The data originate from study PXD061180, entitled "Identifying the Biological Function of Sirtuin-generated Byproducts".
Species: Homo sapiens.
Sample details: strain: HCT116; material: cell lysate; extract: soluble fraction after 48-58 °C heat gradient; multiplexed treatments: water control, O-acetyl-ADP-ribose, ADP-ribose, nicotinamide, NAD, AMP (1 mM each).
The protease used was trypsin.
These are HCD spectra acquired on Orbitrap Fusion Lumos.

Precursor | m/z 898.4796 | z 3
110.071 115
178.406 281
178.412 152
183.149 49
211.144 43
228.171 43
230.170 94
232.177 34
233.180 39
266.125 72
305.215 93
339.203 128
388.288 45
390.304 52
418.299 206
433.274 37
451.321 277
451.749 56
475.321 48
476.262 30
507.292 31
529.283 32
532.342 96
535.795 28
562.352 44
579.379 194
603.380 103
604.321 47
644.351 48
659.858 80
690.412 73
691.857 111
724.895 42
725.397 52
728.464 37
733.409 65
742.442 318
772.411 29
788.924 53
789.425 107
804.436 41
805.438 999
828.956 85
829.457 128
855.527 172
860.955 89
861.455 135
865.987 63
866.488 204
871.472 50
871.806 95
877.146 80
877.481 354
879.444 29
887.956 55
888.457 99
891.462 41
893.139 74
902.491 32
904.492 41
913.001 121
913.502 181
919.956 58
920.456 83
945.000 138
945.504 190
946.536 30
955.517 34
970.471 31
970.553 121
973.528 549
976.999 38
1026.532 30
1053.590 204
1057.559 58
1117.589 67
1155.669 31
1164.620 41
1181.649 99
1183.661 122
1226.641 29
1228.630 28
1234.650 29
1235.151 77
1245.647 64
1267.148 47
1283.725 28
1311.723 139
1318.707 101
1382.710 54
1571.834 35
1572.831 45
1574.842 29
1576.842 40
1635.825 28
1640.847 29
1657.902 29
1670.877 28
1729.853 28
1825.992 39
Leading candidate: [+304.2071]-LGQSDPAPLQHQM[+15.9949]DIYQK[+304.2071] [confident]
Molecular formula: C106[13C]14H191N27[15N]4O36S
Calculated monoisotopic mass: 2692.4140 Da
Share of listed intensity explained: 70%
Bond coverage: 16 of 17
From protein: Transketolase (TKT, P29401)
Neutral mass: 2692.417 Da
Peak labels: 110.07 -> immonium H; 183.15 -> internal PL-CO; 211.14 -> internal PL; 266.13 -> internal QH; 305.22 -> intact tag; 339.20 -> internal PLQ; 390.30 -> a(1)+; 418.30 -> b(1)+; 451.32 -> y(1)+; 475.32 -> b(2)+; 476.26 -> internal PLQH; 507.29 -> internal PAPLQ; 562.35 -> y(2)-NH3+; 579.38 -> y(2)+; 603.38 -> b(3)+; 604.32 -> internal PLQHQ; 644.35 -> internal PAPLQH; 659.86 -> y(8)-CH4SO++; 690.41 -> b(4)+; 691.86 -> y(8)++; 724.90 -> b(11)++; 725.40 -> b(11)++ M+1; 742.44 -> y(3)+; 788.92 -> b(12)++; 805.44 -> b(5)+; 828.96 -> y(11)-CH4SO++; 829.46 -> y(11)-CH4SO++ M+1; 855.53 -> y(4)+; 860.96 -> y(11)++; 861.46 -> y(11)++ M+1; 877.15 -> precursor-CH4SO+++; 887.96 -> y(12)-NH3++; 888.46 -> y(12)-NH3++ M+1; 902.49 -> b(6)+; 913.00 -> y(13)-CH4SO++; 913.50 -> y(13)-CH4SO++ M+1; 919.96 -> b(14)++; 920.46 -> b(14)++ M+1; 945.00 -> y(13)++; 945.50 -> y(13)++ M+1; 955.52 -> b(7)-H2O+; 970.55 -> y(5)+; 973.53 -> b(7)+; 1053.59 -> y(6)-CH4SO+; 1117.59 -> y(6)+; 1155.67 -> a(9)+; 1181.65 -> y(7)-CH4SO+; 1183.66 -> b(9)+; 1228.63 -> y(7)-NH3+; 1245.65 -> y(7)+; 1283.73 -> a(10)+; 1311.72 -> b(10)+; 1318.71 -> y(8)-CH4SO+; 1382.71 -> y(8)+; 1576.84 -> b(12)+